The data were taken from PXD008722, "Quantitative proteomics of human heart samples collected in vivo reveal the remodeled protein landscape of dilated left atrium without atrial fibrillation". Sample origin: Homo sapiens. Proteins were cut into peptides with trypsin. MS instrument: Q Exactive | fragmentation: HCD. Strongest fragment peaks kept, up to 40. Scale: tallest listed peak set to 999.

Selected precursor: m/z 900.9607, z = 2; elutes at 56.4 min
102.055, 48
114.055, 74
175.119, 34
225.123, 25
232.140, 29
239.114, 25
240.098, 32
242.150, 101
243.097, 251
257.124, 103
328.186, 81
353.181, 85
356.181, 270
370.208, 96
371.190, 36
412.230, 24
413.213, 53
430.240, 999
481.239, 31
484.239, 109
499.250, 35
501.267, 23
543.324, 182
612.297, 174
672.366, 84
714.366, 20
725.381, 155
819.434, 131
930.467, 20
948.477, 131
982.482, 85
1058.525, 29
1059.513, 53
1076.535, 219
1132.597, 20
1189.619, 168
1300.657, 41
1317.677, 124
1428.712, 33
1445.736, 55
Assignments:
y1 175.119
y2 232.140
y4 430.240
y5 543.324
y6 672.366
y7 819.434
y8 948.477
y9 1076.535
y10 1189.619
y11 1317.677
y12 1445.736
b1 114.055
b2 243.097
b3 356.181
b4 484.239
b5 612.297
b6 725.381
b8 982.482
y4-H2O 412.230
y4-NH3 413.213
y8-H2O 930.467
y9-H2O 1058.525
y9-NH3 1059.513
y11-NH3 1300.657
y12-NH3 1428.712
y12-H2O++ 714.366
a3 328.186
int. LQ 242.150
int. QQ 257.124
int. ELQ-H2O 353.181
int. LQQ 370.208
int. ELQ 371.190
int. ELQQ 499.250
immonium E 102.055
Matches:
  (ac)-AELQQLQEFEIPTGR: 0.99
Mods: acetylation on the N-terminus | Chemical formula: C79H125N21O27 | Precursor mass error: +0.8 ppm | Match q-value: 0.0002 | Protein's organism: Homo sapiens | Order not shown by the fragments: P12-T13